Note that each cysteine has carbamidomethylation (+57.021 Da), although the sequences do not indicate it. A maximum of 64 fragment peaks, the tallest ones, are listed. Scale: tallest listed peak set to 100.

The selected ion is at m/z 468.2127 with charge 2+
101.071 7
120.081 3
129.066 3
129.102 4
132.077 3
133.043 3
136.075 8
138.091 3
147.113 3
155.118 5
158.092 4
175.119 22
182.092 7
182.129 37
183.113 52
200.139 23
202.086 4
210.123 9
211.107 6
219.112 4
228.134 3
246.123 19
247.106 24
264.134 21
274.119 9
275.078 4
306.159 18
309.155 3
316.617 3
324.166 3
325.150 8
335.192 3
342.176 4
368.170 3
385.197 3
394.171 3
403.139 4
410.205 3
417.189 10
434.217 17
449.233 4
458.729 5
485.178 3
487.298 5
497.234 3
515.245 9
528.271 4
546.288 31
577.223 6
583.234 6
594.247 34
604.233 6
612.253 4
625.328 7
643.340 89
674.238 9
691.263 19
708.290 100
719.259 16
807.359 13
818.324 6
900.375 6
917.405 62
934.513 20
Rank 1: QVNCQMR
Confidence in the match: 0.99
Modified residues: only the fixed ones | Elemental formula: C35H62N14O12S2 | Calculated monoisotopic mass: 934.4113 Da | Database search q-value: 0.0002 | Precursor neutral mass: 934.411 Da
Explained peaks: 101.07 a1; 133.04 imm(C(cam)); 158.09 y1-NH3; 175.12 y1; 200.14 a2; 210.12 b2-H2O; 211.11 b2-NH3; 228.13 b2; 306.16 y2; 324.17 b3-H2O; 325.15 b3-NH3; 342.18 b3; 403.14 int. NCQ; 417.19 y3-NH3; 434.22 y3; 485.18 b4-NH3; 577.22 y4-NH3; 594.25 y4; 612.25 b5-H2O; 691.26 y5-NH3; 708.29 y5; 807.36 y6
Probable co-eluting peptide: QYPPNTSK/2 at m/z 467.73, with 147.11 y1; 335.19 y3; 449.23 y4; 546.29 y5; 643.34 y6

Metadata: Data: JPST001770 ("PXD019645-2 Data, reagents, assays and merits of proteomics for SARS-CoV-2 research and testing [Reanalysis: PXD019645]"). Proteolysis was carried out with trypsin. Recorded on Orbitrap Fusion Lumos.